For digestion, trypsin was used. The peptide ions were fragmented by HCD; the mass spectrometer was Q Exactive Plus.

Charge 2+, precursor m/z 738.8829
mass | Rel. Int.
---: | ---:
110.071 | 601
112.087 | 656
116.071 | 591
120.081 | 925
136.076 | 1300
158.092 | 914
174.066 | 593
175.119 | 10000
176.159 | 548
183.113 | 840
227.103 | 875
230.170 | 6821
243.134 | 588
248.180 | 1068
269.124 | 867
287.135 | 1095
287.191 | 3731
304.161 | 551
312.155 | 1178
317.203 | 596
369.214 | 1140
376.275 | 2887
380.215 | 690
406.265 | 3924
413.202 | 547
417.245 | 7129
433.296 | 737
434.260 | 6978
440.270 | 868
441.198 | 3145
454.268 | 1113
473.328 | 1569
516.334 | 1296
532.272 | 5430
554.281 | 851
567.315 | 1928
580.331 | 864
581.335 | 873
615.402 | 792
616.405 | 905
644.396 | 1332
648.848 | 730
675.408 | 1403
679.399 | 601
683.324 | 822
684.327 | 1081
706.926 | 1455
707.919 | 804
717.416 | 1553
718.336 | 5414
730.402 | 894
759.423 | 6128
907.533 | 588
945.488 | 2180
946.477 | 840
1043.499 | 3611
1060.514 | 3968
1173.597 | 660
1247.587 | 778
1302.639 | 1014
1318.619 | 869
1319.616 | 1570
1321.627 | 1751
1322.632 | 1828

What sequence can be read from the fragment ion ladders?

The precursor sits at m/z 738.8829 with charge 2+, so the neutral mass is 1475.751 Da.

y series (read from the C-terminus; start 19.018, water plus a proton):
y1 175.119: +156.101 = R
y2 304.161: +129.042 = E
y3 417.245: +113.084 = L/I
y4 532.272: +115.027 = D
y(n) 718.336: +186.064 = a gap, perhaps W, or A + D, or E + G
y(n) 1043.499: +325.163 = a stretch that the mass alone does not identify
From the end of the y ladder to the whole peptide (MH+): 433.26 = a gap, perhaps F + G, after taking off the terminal +229.16

b ladder from the N-terminus, baseline proton = 1.007:
b1 287.191: +286.184 = G with the terminal +229.16
b2 434.260: +147.069 = F
b4 644.396: +210.136 = a gap, perhaps L/I + P
b5 759.423: +115.027 = D
b(n) 945.488: +186.065 = a gap, perhaps W, or A + D, or E + G
b(n) 1060.514: +115.026 = D
b(n) 1173.597: +113.083 = L/I
b(n) 1302.639: +129.042 = E
Beyond the last b ion, up to the whole peptide (MH+, less water): 156.11 = R

That gives (tmt)-GF[210.136 Da]D[186.065 Da]DLER; these steps do not settle the rest. Leu and Ile weigh the same, so both are written L.

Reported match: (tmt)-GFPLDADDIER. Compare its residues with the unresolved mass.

210.136: PL, 210.137 by calculation
186.065: AD, 186.064 by calculation
Calculated mass 1475.746 Da; observed 1475.751 Da.

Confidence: 99%
Peak labels: 175.12: y1, 304.16: y2, 417.25: y3, 532.27: y4, 718.34: y6, 1043.50: y9, 287.19: b1, 434.26: b2, 644.40: b4, 759.42: b5, 945.49: b7, 1060.51: b8, 1173.60: b9, 1302.64: b10, 158.09: y1-NH3, 287.14: y2-NH3, 406.27: a2, 616.41: a4, 243.13: internal IE, 112.09: R-NH3 immonium, 120.08: F immonium, 230.17: whole tag